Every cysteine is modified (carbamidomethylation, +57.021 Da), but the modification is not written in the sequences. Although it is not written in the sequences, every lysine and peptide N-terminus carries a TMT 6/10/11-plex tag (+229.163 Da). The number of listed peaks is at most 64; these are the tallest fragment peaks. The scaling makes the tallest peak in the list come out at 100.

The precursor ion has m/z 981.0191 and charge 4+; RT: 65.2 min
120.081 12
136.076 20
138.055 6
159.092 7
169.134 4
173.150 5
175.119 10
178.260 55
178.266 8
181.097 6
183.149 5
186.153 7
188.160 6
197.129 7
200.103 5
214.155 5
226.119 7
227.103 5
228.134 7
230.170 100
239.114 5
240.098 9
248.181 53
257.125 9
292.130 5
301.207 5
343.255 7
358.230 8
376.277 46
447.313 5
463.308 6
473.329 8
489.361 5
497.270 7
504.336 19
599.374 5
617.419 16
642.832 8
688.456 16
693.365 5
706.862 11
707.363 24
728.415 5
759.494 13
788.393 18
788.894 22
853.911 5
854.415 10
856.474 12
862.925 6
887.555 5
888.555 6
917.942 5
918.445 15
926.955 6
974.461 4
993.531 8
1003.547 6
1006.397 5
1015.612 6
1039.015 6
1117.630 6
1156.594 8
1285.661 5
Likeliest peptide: QLQEQHYQQYMQQLYQVQLAQQQAALQK
Assignment confidence: firm
Mods: only the fixed ones
Calculated monoisotopic mass: 3920.0409 Da
Intensity explained: 50%
Backbone bonds with an ion: 18 of 27
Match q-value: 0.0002
Observed mass: 3920.047 Da
Fragment annotation:
136.076	immonium Y
230.170	cleaved tag
358.230	b1
376.277	y1
497.270	b6++
504.336	y2
599.374	b3
617.419	y3
642.832	b8++
688.456	y4
706.862	b9++
728.415	b4
759.494	y5
788.393	b10++
788.894	b10++ 13C
853.911	b11++
854.415	b11++ 13C
856.474	b5
887.555	y6
888.555	y6 13C
917.942	b12++
993.531	b6
1015.612	y7
1156.594	b7

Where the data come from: The sample analysed here came from Cricetulus griseus. Recorded for this sample: tmt channels: CHO-K1-IgG cells, CHL-YN-IgG cells, lung tissue (triplicates); fraction: 12. Enzymatic digestion was performed using trypsin. Fragmentation by HCD; spectra measured on Orbitrap Fusion Lumos.